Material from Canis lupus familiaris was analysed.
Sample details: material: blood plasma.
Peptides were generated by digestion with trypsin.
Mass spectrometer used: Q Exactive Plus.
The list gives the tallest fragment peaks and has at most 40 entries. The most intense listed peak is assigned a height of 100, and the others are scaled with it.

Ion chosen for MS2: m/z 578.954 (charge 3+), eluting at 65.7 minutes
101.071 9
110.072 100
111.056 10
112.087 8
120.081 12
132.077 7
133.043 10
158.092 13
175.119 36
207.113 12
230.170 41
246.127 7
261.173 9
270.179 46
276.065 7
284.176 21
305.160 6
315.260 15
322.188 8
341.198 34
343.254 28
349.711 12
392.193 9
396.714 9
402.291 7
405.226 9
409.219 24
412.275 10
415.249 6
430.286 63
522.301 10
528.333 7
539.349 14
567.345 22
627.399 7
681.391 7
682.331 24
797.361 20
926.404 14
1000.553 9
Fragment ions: y1 = 175.119, y2 = 322.188, y3 = 409.219, y4 = 522.301, y5 = 682.331, y6 = 797.361, y7 = 926.404, b1 = 343.254, b2 = 430.286, b3 = 567.345, b3(2+) = 284.176, b4 = 681.391, b4(2+) = 341.198, b5(2+) = 405.226, y1-NH3 = 158.092, y2-NH3 = 305.160, y3-NH3 = 392.193, b2-H2O = 412.275, b5-NH3(2+) = 396.714, a1 = 315.260, a2 = 402.291, a3 = 539.349, int(DC(cam)) = 276.065, immonium Q = 101.071, immonium H = 110.072, immonium R-NH3 = 112.087, immonium F = 120.081, immonium C(cam) = 133.043, tag ion = 230.170
Peptide call: (tmt)-ISHNQEDC(cam)ISFR (prob. 99%)
Modifications: a TMT 6/10/11-plex tag on the N-terminus and carbamidomethylation on C8
Formula: C70[13C]4H116N21[15N]O24S
Intensity explained: 82%
Cleavages seen: 11 of 11
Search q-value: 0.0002
From protein: Complement C3 (C3, A0A8C0NYP3)
Location: 1501-1512